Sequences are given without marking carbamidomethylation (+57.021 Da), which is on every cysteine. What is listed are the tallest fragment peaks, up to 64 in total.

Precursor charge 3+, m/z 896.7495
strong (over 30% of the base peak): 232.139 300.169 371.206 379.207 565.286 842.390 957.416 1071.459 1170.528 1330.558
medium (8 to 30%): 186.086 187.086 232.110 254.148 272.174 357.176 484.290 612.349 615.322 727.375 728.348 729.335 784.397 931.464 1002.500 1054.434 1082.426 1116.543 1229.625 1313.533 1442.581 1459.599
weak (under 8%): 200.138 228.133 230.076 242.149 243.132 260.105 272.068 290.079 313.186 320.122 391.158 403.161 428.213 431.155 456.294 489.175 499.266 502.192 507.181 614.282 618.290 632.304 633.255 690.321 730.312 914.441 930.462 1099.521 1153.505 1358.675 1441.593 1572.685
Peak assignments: y2 +GR 232.139, y3 +F 379.207, y4 +W 565.286, y5 +Y 728.348, y6 +N 842.390, y7 +D 957.416, y8 +N 1071.459, y9 +V 1170.528, y10 +C 1330.558, y11 +E 1459.599, y12 +L 1572.685, b2 +LW 300.169, b3 +A 371.206, b4 +L 484.290, b5 +Q 612.349, b6 +D 727.375, b7 +G 784.397, b8 +F 931.464, b9 +A 1002.500, b10 +N 1116.543, b11 +L 1229.625, b12 +E 1358.675, y8-NH3 1054.434, y9-NH3 1153.505, y10-NH3 1313.533, y11-H2O 1441.593, y11-NH3 1442.581, b8-NH3 914.441, b10-NH3 1099.521, a2 272.174, a4 456.294, int AN 186.086, int NL-CO 200.138, int NL 228.133, int ND 230.076, int CV-CO 232.110, int LQ 242.149, int LE 243.132, int CV 260.105, int EC-H2O 272.068, int EC 290.079, int ALQ 313.186, int DGF 320.122, int LQD 357.176, int DGFA 391.158, int LEC 403.161, int ALQD 428.213, int CVND 489.175, int WALQ 499.266, int NDNY 507.181
First choice: LWALQDGFANLECVNDNYWFGR
Match probability: 99%
Formula: C123H170N32O35S | Matched intensity: 90% | Bonds covered: 19 of 21 | From protein: Serine/threonine-protein kinase Chk2 (CHEK2, O96017) | Taxon: Homo sapiens | Neutral mass: 2687.227 Da | Residues the ladder does not order: L1-W2, G21-R22

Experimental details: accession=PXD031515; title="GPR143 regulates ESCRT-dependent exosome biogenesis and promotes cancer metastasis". Material from Homo sapiens was analysed. The data come from Q Exactive.